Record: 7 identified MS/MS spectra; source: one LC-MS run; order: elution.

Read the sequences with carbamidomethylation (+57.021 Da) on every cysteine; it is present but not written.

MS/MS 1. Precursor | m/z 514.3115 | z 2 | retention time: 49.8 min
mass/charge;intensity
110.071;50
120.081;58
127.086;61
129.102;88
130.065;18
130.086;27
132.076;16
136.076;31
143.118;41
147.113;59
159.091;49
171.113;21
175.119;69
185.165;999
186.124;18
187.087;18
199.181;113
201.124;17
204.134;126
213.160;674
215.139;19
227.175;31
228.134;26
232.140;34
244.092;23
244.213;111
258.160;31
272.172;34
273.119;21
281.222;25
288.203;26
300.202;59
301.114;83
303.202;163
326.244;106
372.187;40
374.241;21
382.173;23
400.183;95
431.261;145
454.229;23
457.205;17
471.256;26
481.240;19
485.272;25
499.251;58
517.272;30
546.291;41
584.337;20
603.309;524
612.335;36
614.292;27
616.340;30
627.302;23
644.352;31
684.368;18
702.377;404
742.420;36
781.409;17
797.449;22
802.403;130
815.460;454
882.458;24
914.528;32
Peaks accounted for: 129.102 [y1-H2O]; 130.086 [y1-NH3]; 143.118 [AV-CO internal]; 147.113 [y1]; 171.113 [AV internal]; 185.165 [a2]; 186.124 [y2-H2O]; 204.134 [y2]; 213.160 [b2]; 228.134 [GAV internal]; 244.092 [DGA internal]; 301.114 [GDGA internal]; 303.202 [y3]; 326.244 [b3]; 374.241 [y4]; 431.261 [y5]; 546.291 [y6]; 603.309 [y7]; 684.368 [y8-H2O]; 702.377 [y8]; 797.449 [y9-H2O]; 815.460 [y9]; 914.528 [y10]
Top hit: LVIVGDGAVGK (secure, 99%)
Calculated mass: 1026.6073 Da
Precursor error: +1.1 ppm
Matched intensity: 72%
Bonds covered: 10 of 10
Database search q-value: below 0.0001

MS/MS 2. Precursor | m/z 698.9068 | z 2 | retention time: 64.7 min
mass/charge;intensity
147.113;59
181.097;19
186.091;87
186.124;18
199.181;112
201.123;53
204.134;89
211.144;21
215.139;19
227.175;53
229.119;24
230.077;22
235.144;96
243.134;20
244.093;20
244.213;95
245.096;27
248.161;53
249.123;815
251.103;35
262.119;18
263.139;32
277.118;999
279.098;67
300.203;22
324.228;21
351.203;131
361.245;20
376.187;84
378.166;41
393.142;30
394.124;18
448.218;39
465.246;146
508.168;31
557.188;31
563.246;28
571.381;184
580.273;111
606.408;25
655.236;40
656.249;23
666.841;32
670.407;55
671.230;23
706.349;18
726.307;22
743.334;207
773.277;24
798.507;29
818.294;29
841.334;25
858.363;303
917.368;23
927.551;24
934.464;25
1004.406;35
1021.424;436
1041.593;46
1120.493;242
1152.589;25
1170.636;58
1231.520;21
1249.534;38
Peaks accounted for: 147.113 [y1]; 199.181 [a2]; 227.175 [b2]; 248.161 [y2]; 361.245 [y3]; 571.381 [y5]; 798.507 [y7]; 927.551 [y8]; 1041.593 [y9]; 1170.636 [y10]
Top hit: ILENENIPLITK (probable, 90%)
Calculated mass: 1395.7973 Da
Precursor error: +1.2 ppm
Matched intensity: 11%
Bonds covered: 8 of 11
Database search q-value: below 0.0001
Source protein: AP5B1 C-terminal domain-containing protein (EHI_023480, C4LUQ7)
Apparently also in the isolation window: FEVYDYDNFGK (2+, m/z 698.81): 204.134 [y2]; 277.118 [b2]; 351.203 [y3]; 376.187 [b3]; 465.246 [y4]; 580.273 [y5]; 743.334 [y6]; 858.363 [y7]; 1021.424 [y8]; 1120.493 [y9]; 1249.534 [y10]

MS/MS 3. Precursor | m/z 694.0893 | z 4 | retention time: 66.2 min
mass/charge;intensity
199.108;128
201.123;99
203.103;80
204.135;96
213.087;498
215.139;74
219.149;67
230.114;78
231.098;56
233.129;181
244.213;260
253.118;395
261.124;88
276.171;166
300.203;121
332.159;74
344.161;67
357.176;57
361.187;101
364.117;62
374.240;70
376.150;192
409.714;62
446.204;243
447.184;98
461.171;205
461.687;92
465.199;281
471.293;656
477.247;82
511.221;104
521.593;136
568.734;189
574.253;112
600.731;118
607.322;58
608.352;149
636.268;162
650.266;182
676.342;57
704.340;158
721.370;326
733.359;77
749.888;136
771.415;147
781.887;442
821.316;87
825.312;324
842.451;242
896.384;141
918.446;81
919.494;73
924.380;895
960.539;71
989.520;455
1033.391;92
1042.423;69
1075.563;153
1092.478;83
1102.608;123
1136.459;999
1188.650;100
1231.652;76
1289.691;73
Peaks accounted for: 204.135 [y2]; 276.171 [b2]; 332.159 [PAY internal]; 361.187 [b6(2+)]; 364.117 [SM(+15.99)E internal]; 374.240 [y4]; 409.714 [b7(2+)]; 446.204 [PAYN internal]; 461.171 [EPSM(+15.99) internal]; 471.293 [y5]; 521.593 [y14(3+)]; 574.253 [PSM(+15.99)EI internal]; 607.322 [b5]; 608.352 [y6]; 704.340 [b6-NH3]; 721.370 [b6]; 733.359 [y13(2+)]; 749.888 [y14-CH4SO(2+)]; 771.415 [y7]; 781.887 [y14(2+)]; 842.451 [y8]; 989.520 [y9]; 1102.608 [y10]; 1231.652 [y11]
Top hit: FKPAYNPYTEPSM(+15.99)EIFAYHPGLGK (secure, 99%)
Calculated mass: 2772.3258 Da
Precursor error: +0.8 ppm
Matched intensity: 38%
Bonds covered: 15 of 23
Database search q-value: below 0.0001
Source protein: phenylalanine--tRNA ligase (EHI_078230, C4M538)

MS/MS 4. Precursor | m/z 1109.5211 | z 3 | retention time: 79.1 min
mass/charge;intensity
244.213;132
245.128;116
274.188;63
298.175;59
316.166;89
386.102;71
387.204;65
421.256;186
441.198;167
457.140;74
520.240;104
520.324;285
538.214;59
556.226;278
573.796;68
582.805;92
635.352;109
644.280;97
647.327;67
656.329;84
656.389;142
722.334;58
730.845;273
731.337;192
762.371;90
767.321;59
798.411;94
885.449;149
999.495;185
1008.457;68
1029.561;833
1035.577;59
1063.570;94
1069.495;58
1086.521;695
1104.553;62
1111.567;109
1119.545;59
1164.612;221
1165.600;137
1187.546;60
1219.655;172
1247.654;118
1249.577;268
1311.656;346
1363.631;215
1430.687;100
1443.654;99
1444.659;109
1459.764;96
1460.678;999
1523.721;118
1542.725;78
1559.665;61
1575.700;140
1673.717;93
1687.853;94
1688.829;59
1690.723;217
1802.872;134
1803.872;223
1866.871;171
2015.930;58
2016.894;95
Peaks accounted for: 245.128 [b2]; 274.188 [y2]; 316.166 [b3]; 387.204 [b4]; 421.256 [y3]; 441.198 [PDID internal]; 520.324 [y4]; 556.226 [PDIDD internal]; 582.805 [b10(2+)]; 635.352 [y5]; 647.327 [b11-H2O(2+)]; 656.329 [b11(2+)]; 656.389 [b6]; 722.334 [y12-NH3(2+)]; 730.845 [y12(2+)]; 762.371 [b13(2+)]; 798.411 [y6]; 885.449 [y7]; 999.495 [y8]; 1008.457 [y17(2+)]; 1035.577 [a9]; 1063.570 [b9]; 1069.495 [y9-NH3]; 1086.521 [y9]; 1164.612 [b10]; 1247.654 [b11-CH4SO]; 1249.577 [y10]; 1311.656 [b11]; 1363.631 [y11]; 1443.654 [y12-NH3]; 1444.659 [b25-H2O(2+)]; 1460.678 [y12]; 1523.721 [b13]; 1575.700 [y13]; 1673.717 [y14-NH3]; 1687.853 [b15-CH4SO]; 1690.723 [y14]; 1802.872 [b16-CH4SO]; 1803.872 [b16-CH4SO iso1]; 1866.871 [b16]
Top hit: FPAAIRPFYTM(+15.99)PDIDDPNYSNSYDVFVR (secure, 99%)
Calculated mass: 3325.5390 Da
Precursor error: +0.7 ppm
Matched intensity: 71%
Bonds covered: 21 of 27
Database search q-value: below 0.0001
Source protein: aspartate--tRNA ligase (EHI_175050, C4LZN0)

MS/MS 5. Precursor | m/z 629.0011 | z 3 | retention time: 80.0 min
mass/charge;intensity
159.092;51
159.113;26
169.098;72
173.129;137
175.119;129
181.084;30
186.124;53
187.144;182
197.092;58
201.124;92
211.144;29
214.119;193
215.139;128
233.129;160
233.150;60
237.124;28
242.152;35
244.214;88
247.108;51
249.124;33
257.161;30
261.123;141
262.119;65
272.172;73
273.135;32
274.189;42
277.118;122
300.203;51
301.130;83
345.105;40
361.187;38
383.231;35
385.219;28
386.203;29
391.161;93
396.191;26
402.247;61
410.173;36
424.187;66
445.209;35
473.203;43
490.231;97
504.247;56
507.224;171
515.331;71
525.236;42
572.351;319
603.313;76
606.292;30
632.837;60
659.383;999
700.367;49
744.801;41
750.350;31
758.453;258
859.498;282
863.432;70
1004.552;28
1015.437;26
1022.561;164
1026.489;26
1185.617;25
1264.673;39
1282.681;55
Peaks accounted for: 173.129 [TV-CO internal]; 175.119 [y1]; 186.124 [a2]; 197.092 [b2-NH3]; 201.124 [TV internal]; 211.144 [IP internal]; 214.119 [b2]; 233.129 [PY-CO internal]; 242.152 [LQ internal]; 249.124 [FE-CO internal]; 257.161 [y2-NH3]; 261.123 [PY internal]; 262.119 [NF internal]; 274.189 [y2]; 277.118 [FE internal]; 361.187 [b3]; 385.219 [y3-NH3]; 386.203 [SGLQ internal]; 391.161 [NFE internal]; 402.247 [y3]; 424.187 [PYY internal]; 473.203 [b4-NH3]; 490.231 [b4]; 504.247 [NFEI internal]; 515.331 [y4]; 525.236 [PYYT internal]; 572.351 [y5]; 603.313 [b5]; 632.837 [y11-H2O(2+)]; 659.383 [y6]; 700.367 [b6]; 758.453 [y7]; 859.498 [y8]; 863.432 [b7]; 1004.552 [y9-H2O]; 1022.561 [y9]; 1026.489 [b8]; 1185.617 [y10]; 1264.673 [y11-H2O]; 1282.681 [y11]
Top hit: VNFEIPYYTVSGLQVR (secure, 99%)
Calculated mass: 1883.9781 Da
Precursor error: +1.8 ppm
Matched intensity: 76%
Bonds covered: 14 of 15
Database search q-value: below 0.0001

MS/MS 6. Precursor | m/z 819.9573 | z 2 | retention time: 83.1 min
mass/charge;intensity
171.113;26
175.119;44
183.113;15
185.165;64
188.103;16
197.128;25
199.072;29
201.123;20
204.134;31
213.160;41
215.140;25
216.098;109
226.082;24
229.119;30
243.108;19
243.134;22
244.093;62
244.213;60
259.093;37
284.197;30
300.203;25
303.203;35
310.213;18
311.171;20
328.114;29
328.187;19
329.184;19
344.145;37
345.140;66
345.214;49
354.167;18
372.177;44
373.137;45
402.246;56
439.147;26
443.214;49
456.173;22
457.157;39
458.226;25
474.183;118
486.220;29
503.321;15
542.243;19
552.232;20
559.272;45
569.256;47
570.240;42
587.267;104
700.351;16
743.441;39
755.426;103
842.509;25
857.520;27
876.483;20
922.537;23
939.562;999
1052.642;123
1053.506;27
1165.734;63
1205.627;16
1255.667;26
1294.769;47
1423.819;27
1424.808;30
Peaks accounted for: 175.119 [y1]; 185.165 [VI-CO internal]; 188.103 [a2]; 197.128 [PV internal]; 199.072 [b2-NH3]; 201.123 [ID-CO internal]; 213.160 [VI internal]; 215.140 [EL-CO internal]; 216.098 [b2]; 226.082 [NE-H2O internal]; 229.119 [ID internal]; 243.134 [EL internal]; 244.093 [NE internal]; 259.093 [EE internal]; 310.213 [IPV internal]; 328.114 [b3-NH3]; 345.140 [b3]; 354.167 [EEL-H2O internal]; 372.177 [EEL internal]; 373.137 [NEE internal]; 402.246 [y3]; 456.173 [b4-H2O]; 457.157 [b4-NH3]; 474.183 [b4]; 486.220 [NEEL internal]; 559.272 [a5]; 569.256 [b5-H2O]; 570.240 [b5-NH3]; 587.267 [b5]; 700.351 [b6]; 743.441 [y6]; 842.509 [y7]; 922.537 [y8-NH3]; 939.562 [y8]; 1052.642 [y9]; 1165.734 [y10]; 1294.769 [y11]; 1423.819 [y12]
Top hit: TNEELIPVIIDNIR (secure, 99%)
Calculated mass: 1637.8988 Da
Precursor error: +0.7 ppm
Matched intensity: 77%
Bonds covered: 9 of 13
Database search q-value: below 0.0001
Source protein: Pru domain-containing protein (EHI_095030, C4M4R6)

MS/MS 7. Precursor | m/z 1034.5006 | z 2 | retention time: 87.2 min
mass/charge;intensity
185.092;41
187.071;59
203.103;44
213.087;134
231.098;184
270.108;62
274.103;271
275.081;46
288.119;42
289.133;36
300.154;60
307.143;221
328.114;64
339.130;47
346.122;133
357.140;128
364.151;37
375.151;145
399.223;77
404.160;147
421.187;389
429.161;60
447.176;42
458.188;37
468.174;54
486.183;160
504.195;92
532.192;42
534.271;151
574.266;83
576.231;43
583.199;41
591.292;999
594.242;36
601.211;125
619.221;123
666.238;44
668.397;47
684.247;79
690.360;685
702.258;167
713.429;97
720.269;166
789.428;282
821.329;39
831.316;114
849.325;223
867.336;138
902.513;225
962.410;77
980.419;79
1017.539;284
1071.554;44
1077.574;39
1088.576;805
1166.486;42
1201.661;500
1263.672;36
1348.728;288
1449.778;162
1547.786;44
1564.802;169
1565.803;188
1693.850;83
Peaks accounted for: 187.071 [GE internal]; 203.103 [ET-CO internal]; 213.087 [ET-H2O internal]; 231.098 [ET internal]; 270.108 [GET-H2O internal]; 274.103 [b3]; 275.081 [NC internal]; 288.119 [GET internal]; 289.133 [y2-H2O]; 300.154 [IAD internal]; 307.143 [y2]; 328.114 [TED-H2O internal]; 346.122 [TED internal]; 357.140 [b4-H2O]; 364.151 [DTF internal]; 375.151 [b4]; 399.223 [ADLV internal]; 404.160 [y3-NH3]; 421.187 [y3]; 447.176 [TEDT internal]; 486.183 [b5-H2O]; 504.195 [b5]; 534.271 [y4]; 574.266 [y5-NH3]; 591.292 [y5]; 601.211 [b6-H2O]; 619.221 [b6]; 690.360 [y6]; 702.258 [b7-H2O]; 720.269 [b7]; 789.428 [y7]; 849.325 [b8-H2O]; 867.336 [b8]; 902.513 [y8]; 962.410 [b9-H2O]; 980.419 [b9]; 1017.539 [y9]; 1071.554 [y10-NH3]; 1088.576 [y10]; 1166.486 [b11]; 1201.661 [y11]; 1348.728 [y12]; 1449.778 [y13]; 1547.786 [y14-NH3]; 1564.802 [y14]; 1565.803 [y14 iso1]; 1693.850 [y15]
Top hit: SGETEDTFIADLVVGLNCK (secure, 99%)
Calculated mass: 2066.9830 Da
Precursor error: +1.7 ppm
Matched intensity: 91%
Bonds covered: 15 of 18
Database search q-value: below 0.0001
Source protein: Enolase 1 (ENO, P51555)

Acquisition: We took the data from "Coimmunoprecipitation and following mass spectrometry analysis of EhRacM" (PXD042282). Origin (species): Entamoeba histolytica HM-1:IMSS. Sample conditions: strain: HM-1:IMSS; material: trophozoites; genotype: HA-EhRacM overexpression; treatment: DSP crosslinking; medium: BIS medium; extract: anti-HA co-immunoprecipitation eluate. Protein cleavage by trypsin. Instrument for these spectra: Orbitrap Fusion Lumos.